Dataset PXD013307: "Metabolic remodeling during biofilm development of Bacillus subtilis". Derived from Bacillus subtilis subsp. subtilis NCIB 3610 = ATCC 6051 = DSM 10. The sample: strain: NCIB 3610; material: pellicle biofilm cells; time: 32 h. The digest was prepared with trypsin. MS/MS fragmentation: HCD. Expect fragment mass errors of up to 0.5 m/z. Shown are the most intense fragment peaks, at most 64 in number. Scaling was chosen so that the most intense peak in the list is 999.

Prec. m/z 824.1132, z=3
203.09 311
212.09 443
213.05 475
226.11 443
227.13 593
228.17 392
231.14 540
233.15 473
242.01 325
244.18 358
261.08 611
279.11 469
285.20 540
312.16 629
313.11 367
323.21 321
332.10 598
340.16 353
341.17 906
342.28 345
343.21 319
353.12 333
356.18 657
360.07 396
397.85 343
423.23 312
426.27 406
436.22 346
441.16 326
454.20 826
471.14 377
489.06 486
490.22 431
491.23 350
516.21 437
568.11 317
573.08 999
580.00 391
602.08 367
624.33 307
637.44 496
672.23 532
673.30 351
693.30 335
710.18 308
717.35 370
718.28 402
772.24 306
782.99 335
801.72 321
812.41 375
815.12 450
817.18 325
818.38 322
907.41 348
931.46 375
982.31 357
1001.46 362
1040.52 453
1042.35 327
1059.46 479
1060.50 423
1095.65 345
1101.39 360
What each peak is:
812.41: y7
1040.52: y9
213.05: b2
341.17: b3
454.20: b4
397.85: b7^2
907.41: b8
Top hit: PDKINPEIPVDLVIDHSVQVDK (90%)
Mods: none; Backbone bonds with an ion: 7 of 21; Neutral mass: 2469.318 Da